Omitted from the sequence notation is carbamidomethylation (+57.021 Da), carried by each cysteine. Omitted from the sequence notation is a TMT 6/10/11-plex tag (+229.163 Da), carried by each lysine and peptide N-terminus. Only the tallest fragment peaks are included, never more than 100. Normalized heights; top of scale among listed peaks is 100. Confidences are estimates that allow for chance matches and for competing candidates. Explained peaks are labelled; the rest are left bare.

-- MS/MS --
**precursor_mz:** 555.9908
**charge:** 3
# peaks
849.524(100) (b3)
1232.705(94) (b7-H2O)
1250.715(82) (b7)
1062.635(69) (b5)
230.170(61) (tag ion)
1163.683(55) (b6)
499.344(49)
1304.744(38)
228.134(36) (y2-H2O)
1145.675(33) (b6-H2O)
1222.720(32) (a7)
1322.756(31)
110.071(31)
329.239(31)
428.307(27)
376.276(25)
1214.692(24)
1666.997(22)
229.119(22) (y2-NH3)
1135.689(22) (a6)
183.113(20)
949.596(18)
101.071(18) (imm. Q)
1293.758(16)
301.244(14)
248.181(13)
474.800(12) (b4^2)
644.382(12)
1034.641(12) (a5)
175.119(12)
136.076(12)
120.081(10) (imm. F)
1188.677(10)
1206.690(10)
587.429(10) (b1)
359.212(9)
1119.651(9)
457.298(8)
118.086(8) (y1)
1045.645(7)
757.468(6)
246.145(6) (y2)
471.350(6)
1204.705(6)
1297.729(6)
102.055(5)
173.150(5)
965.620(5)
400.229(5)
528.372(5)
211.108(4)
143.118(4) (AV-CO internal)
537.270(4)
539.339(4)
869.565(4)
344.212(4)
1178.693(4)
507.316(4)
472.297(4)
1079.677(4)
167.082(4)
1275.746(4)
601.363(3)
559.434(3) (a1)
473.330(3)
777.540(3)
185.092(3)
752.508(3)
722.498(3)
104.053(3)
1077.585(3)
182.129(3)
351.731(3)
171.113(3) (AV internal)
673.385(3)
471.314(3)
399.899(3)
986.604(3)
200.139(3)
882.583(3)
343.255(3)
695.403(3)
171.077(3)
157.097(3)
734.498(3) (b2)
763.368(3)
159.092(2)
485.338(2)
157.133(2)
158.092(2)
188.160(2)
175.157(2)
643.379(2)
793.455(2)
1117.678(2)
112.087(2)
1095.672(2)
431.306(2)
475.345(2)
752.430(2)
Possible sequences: {"KFDVNTSAVQV": "high"}
Mass error: +0.2 ppm
Explained intensity: 52%
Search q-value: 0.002
Species: Homo sapiens
Observed mass: 1664.951 Da
Peptide ends: one end was not made by the enzyme

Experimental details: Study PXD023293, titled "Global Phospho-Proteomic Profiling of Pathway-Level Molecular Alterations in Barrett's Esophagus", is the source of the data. The sample was prepared from Homo sapiens. Proteolysis was carried out with trypsin. MS/MS acquired on Q Exactive HF-X. Peaks come from MaxQuant's processed lists, in which most multiply charged fragments are given as 1+.